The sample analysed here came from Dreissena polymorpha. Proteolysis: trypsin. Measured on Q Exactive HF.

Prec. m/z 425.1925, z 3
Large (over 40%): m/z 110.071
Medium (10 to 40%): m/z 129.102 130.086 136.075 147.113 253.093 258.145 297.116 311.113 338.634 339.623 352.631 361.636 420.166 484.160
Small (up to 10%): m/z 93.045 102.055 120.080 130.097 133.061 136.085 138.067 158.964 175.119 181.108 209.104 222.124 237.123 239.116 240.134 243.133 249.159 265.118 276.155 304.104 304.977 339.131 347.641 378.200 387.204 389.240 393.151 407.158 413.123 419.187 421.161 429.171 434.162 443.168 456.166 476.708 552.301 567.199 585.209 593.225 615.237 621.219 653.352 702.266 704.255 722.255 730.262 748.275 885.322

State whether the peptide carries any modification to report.
Affirmative: carbamidomethylation on C3.

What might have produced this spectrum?
HDC[Carbamidomethyl]AHTYLEK, 0.99

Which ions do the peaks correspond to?
102.055: immonium E
110.071: immonium H
129.102: y1-18
130.086: y1-17
136.075: immonium Y
147.113: y1
181.108: int. AH-28
209.104: int. AH
237.123: int. TY-28
239.116: int. HT
243.133: int. LE
253.093: b2
258.145: y2-18
265.118: int. TY
276.155: y2
311.113: b5(2+)
352.631: b6-18(2+)
361.636: b6(2+)
378.200: int. TYL
389.240: y3
413.123: b3
419.187: parent-18(3+)
434.162: b7-18(2+)
443.168: b7(2+)
456.166: a4
484.160: b4
552.301: y4
593.225: a5
621.219: b5
653.352: y5
704.255: b6-18
885.322: b7

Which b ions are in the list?
b2, b3, b4, b5, b6 and b7.

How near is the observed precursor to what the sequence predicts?
The m/z should be 425.1925 in theory, so the error is 0.0 ppm.